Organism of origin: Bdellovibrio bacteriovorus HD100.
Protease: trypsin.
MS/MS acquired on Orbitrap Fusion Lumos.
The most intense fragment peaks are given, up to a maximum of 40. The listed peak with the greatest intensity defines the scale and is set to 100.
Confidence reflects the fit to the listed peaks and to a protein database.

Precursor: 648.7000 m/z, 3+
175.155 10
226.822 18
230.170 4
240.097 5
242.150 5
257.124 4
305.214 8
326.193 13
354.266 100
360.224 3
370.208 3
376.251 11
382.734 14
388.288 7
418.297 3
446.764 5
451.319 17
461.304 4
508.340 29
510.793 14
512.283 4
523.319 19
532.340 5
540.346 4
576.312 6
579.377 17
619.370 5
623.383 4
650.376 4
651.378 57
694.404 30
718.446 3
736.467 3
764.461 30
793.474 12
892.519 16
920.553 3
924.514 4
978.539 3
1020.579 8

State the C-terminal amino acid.
Lysine, symbol K.

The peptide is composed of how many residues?
Residue count: 12.

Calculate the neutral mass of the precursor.
By the relation M = (m/z − 1.00728) × 3, M is 1943.078 Da.

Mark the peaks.
  242.150 int. QL
  257.124 int. QQ
  305.214 tag ion
  370.208 int. QLQ
  376.251 b1
  451.319 y1
  508.340 y2
  523.319 b2
  579.377 y3
  623.383 a3
  651.378 b3
  694.404 y4
  736.467 a4
  764.461 b4
  793.474 y5
  892.519 b5
  924.514 y6
  1020.579 b6

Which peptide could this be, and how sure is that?
[+304.2071]-AFQLQQMVDAGK[+304.2071]
Estimated probability: 0.99
Competing matches: none in contention

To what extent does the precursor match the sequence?
The deviation from the calculated m/z of 648.7005 is -0.7 ppm.